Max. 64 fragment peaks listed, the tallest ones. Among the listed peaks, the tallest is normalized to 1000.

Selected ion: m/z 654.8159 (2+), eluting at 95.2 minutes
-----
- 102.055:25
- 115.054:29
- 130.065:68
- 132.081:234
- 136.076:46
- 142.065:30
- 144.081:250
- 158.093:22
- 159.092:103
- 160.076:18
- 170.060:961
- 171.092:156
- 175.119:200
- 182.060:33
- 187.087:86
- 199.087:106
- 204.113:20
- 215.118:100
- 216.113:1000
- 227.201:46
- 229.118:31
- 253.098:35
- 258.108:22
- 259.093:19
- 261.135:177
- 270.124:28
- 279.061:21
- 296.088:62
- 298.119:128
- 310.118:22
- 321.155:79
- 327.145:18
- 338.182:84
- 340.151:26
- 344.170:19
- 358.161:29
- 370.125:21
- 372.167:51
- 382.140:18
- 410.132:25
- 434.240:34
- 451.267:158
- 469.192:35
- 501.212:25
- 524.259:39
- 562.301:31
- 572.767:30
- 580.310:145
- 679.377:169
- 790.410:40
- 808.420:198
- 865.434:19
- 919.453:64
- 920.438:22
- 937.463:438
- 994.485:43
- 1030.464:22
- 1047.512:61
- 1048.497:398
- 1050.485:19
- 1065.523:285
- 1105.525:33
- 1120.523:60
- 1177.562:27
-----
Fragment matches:
y1 175.119
y2 338.182
y3 451.267
y4 580.310
y5 679.377
y6 808.420
y7 937.463
y8 1065.523
b2 372.167
b3 501.212
y1-17 158.093
y2-17 321.155
y3-17 434.240
y4-18 562.301
y6-18 790.410
y7-18 919.453
y7-17 920.438
y8-18 1047.512
y8-17 1048.497
y8-18^2 524.259
a1 216.113
a2 344.170
internal EV 229.118
internal QE 258.108
internal EE 259.093
internal EEV-18 340.151
internal EEV 358.161
imm(E) 102.055
imm(Y) 136.076
imm(W) 159.092
Putative peptide: (+57.02)-WQEEVELYR, probability 90%
Molecular formula: C59H85N15O19; Precursor error: +2.0 ppm; Matched intensity: 56%; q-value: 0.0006; Protein match: Apolipoprotein A-I (APOA1, P02648); Location: 131-139; Organism: Canis lupus; Order not fixed by the main ion series: none

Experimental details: Sample origin: Canis lupus familiaris. Recorded for this sample: material: serum; extract: SCX elution 100 mM NH4HCO3. The proteins had been digested by trypsin. The instrument was Q Exactive.